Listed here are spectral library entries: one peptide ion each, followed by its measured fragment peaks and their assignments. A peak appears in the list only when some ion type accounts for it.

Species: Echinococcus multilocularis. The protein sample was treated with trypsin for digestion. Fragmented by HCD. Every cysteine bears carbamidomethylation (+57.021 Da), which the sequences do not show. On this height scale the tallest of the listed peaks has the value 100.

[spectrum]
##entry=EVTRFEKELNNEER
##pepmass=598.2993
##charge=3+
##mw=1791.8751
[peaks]
1. 158.092	13 [y1-NH3]
2. 175.119	98 [y1]
3. 201.124	93 [a2]
4. 211.108	12 [b2-H2O]
5. 229.120	13 [b2]
6. 304.161	53 [y2]
7. 433.206	23 [y3]
8. 468.256	18 [b4-H2O]
9. 501.257	50 [b8-H2O(2+)]
10. 510.262	28 [b8(2+)]
11. 547.248	57 [y4]
12. 592.292	26 [precursor-H2O(3+)]
13. 615.320	16 [b5-H2O]
14. 644.262	28 [y5-NH3]
15. 661.288	100 [y5]
16. 744.370	39 [b6-H2O]
17. 762.378	44 [b6]
18. 774.375	96 [y6]
19. 782.888	40 [y12(2+)]
20. 872.464	13 [b7-H2O]
21. 885.412	16 [y7-H2O]
22. 890.468	29 [b7]
23. 903.416	29 [y7]
24. 1001.493	12 [b8-H2O]
25. 1019.518	10 [b8]
P(correct): 0.99

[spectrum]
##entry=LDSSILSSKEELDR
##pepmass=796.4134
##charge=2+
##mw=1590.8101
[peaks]
1. 158.092	7 [y1-NH3]
2. 175.071	5 [int(SS)]
3. 175.119	58 [y1]
4. 199.181	6 [int(IL-CO)]
5. 201.124	27 [a2]
6. 227.176	5 [int(IL)]
7. 229.118	33 [b2]
8. 258.145	5 [int(KE)]
9. 288.155	7 [a3]
10. 290.146	6 [y2]
11. 298.141	8 [b3-H2O]
12. 316.151	13 [b3]
13. 385.173	44 [b4-H2O]
14. 403.180	19 [b4]
15. 403.235	11 [y3]
16. 482.240	10 [y8(2+)]
17. 488.274	13 [a5]
18. 498.256	12 [b5-H2O]
19. 516.269	10 [b5]
20. 532.276	12 [y4]
21. 538.784	11 [y9(2+)]
22. 595.327	5 [y10(2+)]
23. 638.841	8 [y11(2+)]
24. 661.311	21 [y5]
25. 682.358	20 [y12(2+)]
26. 739.874	12 [y13(2+)]
27. 787.411	10 [precursor-H2O(2+)]
28. 789.410	14 [y6]
29. 876.442	36 [y7]
30. 945.460	7 [y8-H2O]
31. 963.474	100 [y8]
32. 1058.547	5 [y9-H2O]
33. 1059.542	6 [y9-NH3]
34. 1076.558	91 [y9]
35. 1189.639	14 [y10]
36. 1276.659	8 [y11]
37. 1363.705	14 [y12]
P(correct): 0.99

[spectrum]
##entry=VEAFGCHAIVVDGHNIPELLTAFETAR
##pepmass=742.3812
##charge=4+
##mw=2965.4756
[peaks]
1. 215.138	10 [int(LT)]
2. 219.112	6 [int(AF)]
3. 227.103	24 [int(PE)]
4. 227.175	7 [int(LL)]
5. 229.118	48 [b2]
6. 249.122	6 [int(FE-CO)]
7. 277.117	7 [int(FE)]
8. 300.156	19 [b3]
9. 309.130	6 [int(GHN)]
10. 312.159	9 [y5(2+)]
11. 340.187	24 [int(IPE)]
12. 347.205	24 [y3]
13. 422.215	6 [int(GHNI)]
14. 424.157	6 [int(DGHN)]
15. 476.247	39 [y4]
16. 605.307	6 [y5-H2O]
17. 623.315	90 [y5]
18. 694.352	64 [y6]
19. 746.857	17 [b14(2+)]
20. 777.386	7 [y7-H2O]
21. 778.369	5 [y7-NH3]
22. 795.399	100 [y7]
23. 803.876	49 [b15(2+)]
24. 860.416	49 [b16(2+)]
25. 872.377	9 [b8]
26. 908.481	23 [y8]
27. 973.467	33 [b18(2+)]
28. 985.452	16 [b9]
29. 1021.556	7 [y9]
30. 1030.001	8 [b19(2+)]
31. 1084.530	10 [b10]
32. 1086.542	6 [b20(2+)]
33. 1183.589	8 [b11]
34. 1229.641	15 [y11-H2O]
35. 1237.615	15 [b23-NH3(2+)]
36. 1247.661	46 [y11]
37. 1298.621	6 [b12]
38. 1719.823	6 [b16]
P(correct): 0.90

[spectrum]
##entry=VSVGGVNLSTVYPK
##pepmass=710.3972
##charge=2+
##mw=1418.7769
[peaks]
1. 129.102	97 [y1-H2O]
2. 130.086	37 [y1-NH3]
3. 136.076	58 [immonium Y]
4. 147.113	69 [y1]
5. 159.113	66 [a2]
6. 169.098	30 [b2-H2O]
7. 187.108	72 [b2]
8. 214.119	46 [int(VGG)]
9. 226.155	15 [y2-H2O]
10. 244.165	100 [y2]
11. 268.167	24 [b3-H2O]
12. 301.151	23 [int(SVGG)]
13. 313.186	7 [int(VGGV)]
14. 382.208	18 [b5-H2O]
15. 407.229	56 [y3]
16. 506.297	8 [y4]
17. 607.341	12 [y5]
18. 694.377	45 [y6]
19. 807.456	19 [y7]
20. 921.509	49 [y8]
21. 1077.585	17 [y10]
22. 1134.616	56 [y11]
P(correct): 0.99